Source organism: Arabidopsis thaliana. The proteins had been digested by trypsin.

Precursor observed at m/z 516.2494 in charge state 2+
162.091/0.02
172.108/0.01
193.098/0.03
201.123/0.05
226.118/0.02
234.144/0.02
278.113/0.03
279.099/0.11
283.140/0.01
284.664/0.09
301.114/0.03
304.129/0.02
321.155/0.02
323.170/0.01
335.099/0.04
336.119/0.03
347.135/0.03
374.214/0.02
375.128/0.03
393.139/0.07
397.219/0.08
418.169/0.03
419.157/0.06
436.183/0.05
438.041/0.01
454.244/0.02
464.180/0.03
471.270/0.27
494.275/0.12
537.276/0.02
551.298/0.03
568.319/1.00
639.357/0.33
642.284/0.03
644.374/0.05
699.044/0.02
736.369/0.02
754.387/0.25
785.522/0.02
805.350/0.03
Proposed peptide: GGYDAPPQGR(+14.02), good, 85%
Formula: C44H66N14O15
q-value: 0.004
Stretches of unproven order: G1-Y3, Q8-R10
Assigned peaks: 374.21 is y3 | 471.27 is y4 | 568.32 is y5 | 284.66 is y5²⁺ | 639.36 is y6 | 754.39 is y7 | 278.11 is b3 | 393.14 is b4 | 464.18 is b5 | 172.11 is y1-NH3 | 454.24 is y4-NH3 | 551.30 is y5-NH3 | 736.37 is y7-H2O | 375.13 is b4-H2O | 436.18 is a5 | 226.12 is internal-PQ | 279.10 is internal-YD | 283.14 is internal-PQG | 323.17 is internal-PPQ | 336.12 is internal-GYD